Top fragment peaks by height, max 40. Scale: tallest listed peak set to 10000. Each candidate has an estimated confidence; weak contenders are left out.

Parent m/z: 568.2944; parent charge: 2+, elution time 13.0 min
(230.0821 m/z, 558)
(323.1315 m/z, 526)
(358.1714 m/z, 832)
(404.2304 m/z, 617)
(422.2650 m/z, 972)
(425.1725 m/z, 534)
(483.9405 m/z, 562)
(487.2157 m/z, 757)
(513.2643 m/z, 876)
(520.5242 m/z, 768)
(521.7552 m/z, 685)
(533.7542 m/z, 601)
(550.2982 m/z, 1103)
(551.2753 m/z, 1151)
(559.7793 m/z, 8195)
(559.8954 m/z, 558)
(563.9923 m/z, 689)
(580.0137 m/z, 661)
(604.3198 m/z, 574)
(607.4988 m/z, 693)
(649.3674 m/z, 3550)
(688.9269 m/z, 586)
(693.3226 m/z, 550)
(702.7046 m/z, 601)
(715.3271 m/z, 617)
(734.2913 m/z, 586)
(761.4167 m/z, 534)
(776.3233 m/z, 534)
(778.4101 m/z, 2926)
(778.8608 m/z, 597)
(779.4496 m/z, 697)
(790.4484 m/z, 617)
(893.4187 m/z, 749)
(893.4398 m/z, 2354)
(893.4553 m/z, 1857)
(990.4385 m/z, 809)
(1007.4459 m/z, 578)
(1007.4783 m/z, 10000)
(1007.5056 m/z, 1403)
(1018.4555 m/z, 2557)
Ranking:
1) KNDEVEFVR	0.99
Mods: none; Molecular formula: C49H78N14O17; Theoretical neutral mass: 1134.5669 Da; Precursor mass error: +6.4 ppm; From protein: Uricase (Uox, P25688); Location: 10-18; Species: Mus musculus; Observed mass: 1134.574 Da
Assigned peaks: 358.1714 -> b3, 404.2304 -> y3-NH3, 487.2157 -> b4, 550.2982 -> y4, 559.7793 -> p-NH3++, 649.3674 -> y5, 715.3271 -> b6, 778.4101 -> y6, 893.4398 -> y7, 1007.4783 -> y8

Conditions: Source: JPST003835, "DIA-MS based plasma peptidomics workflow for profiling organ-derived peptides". This sample is of Mus musculus origin. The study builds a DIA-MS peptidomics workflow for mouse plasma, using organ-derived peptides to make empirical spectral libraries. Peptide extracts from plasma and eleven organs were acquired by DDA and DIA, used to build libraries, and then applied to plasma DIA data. Experimental condition: material: liver; extract: endogenous peptide extract. The spectra come from peptides that were not subjected to protease digestion. Measurements were performed with timsTOF HT as the instrument.